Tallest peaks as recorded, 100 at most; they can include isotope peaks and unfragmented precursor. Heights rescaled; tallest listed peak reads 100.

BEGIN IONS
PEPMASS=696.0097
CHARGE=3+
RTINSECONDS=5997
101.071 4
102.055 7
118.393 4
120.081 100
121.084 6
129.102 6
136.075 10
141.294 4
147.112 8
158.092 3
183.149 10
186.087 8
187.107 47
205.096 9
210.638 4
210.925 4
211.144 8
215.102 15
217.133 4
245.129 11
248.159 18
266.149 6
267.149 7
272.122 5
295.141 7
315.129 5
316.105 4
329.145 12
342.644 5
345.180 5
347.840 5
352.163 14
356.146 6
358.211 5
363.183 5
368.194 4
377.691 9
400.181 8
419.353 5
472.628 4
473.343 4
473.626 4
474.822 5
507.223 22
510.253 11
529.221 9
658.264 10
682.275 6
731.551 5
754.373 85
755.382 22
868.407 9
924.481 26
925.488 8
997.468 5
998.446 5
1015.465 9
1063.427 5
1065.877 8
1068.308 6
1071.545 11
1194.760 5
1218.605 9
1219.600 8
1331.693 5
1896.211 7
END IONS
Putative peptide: DVNAEEPIFFGLPFFDTK
Reliability: near certain, 99%
Other contenders: none in contention
Precursor mass error: -1.1 ppm
Cleavages seen: 14 of 17
Organism: Marchantia polymorpha
Order not shown by the fragments: D1-V2, G11-L12, P13-F14
Ions assigned: 147.112 y_1, 248.159 y_2, 363.183 y_3, 510.253 y_4, 754.373 y_6, 377.691 y_6^2+, 924.481 y_8, 1071.545 y_9, 1218.605 y_10, 1331.693 y_11, 215.102 b_2, 329.145 b_3, 400.181 b_4, 529.221 b_5, 658.264 b_6, 868.407 b_8, 1015.465 b_9, 129.102 y_1-H2O, 345.180 y_3-H2O, 997.468 b_9-H2O, 998.446 b_9-NH3, 187.107 a_2, 158.092 int(NA-CO), 183.149 int(PI-CO), 186.087 int(NA), 205.096 int(FG), 211.144 int(PI), 217.133 int(PF-CO), 245.129 int(PF), 267.149 int(FF-CO), 295.141 int(FF), 315.129 int(NAE), 352.163 int(FFG), 356.146 int(EEP), 358.211 int(PIF), 507.223 int(PFFD), 102.055 imm. E, 120.081 imm. F, 121.084 imm. F isotope, 755.382 y_6 isotope, 925.488 y_8 isotope, 1219.600 y_10 isotope

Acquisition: Species sampled: Marchantia polymorpha. Recorded for this sample: run type: fraction series; material: thallus with rhizoids; pooled conditions: Tak-1, Tak-2, Mpfer-1, Mpmri-1; extract: strong cation exchange fractionation; fraction: SCX fraction 5. Cleaved with trypsin. Setup: Q Exactive Plus, HCD.